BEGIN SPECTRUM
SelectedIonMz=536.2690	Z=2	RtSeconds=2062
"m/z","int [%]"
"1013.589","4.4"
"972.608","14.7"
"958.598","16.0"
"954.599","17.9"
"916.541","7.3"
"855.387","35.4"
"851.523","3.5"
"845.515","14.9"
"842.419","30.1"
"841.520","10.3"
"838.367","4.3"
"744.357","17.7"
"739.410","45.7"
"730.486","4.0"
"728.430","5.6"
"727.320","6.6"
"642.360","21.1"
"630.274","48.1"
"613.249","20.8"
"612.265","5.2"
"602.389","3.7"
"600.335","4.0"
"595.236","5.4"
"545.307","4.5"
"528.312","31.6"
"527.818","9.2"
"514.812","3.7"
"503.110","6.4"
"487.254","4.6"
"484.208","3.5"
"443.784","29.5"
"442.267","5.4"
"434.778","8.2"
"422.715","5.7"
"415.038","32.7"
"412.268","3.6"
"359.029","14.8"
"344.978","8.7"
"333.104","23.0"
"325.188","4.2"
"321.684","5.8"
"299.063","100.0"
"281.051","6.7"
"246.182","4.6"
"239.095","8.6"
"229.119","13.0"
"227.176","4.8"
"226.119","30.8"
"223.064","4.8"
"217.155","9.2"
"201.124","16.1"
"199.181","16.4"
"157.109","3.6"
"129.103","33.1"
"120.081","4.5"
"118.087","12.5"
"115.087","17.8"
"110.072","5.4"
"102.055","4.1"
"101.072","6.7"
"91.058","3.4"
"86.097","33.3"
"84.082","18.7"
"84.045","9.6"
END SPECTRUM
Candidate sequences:
1. KEDEQPQVV [99%]
Calculated mass: 1070.5244 Da; Bonds covered: 4 of 8; Protein match: Uncharacterized protein KIAA1143 (KIAA1143, Q96AT1); Protein positions: 52-60; Observed mass: 1070.523 Da
Peak annotations:
630.274 → b5
855.387 → b7
613.249 → b5-NH3
84.082 → imm(K-NH3)
118.087 → y1
84.045 → imm(E-H2O)
217.155 → y2
101.072 → imm(Q)
727.320 → b6
442.267 → y4
612.265 → b5-H2O
838.367 → b7-NH3
102.055 → imm(E)
484.208 → b4-H2O

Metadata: The biological source of the sample is Homo sapiens. Experimental condition: extract: MHC class I immunoprecipitated peptides. These peptides were analyzed without prior protease digestion. The instrument was orbitrap.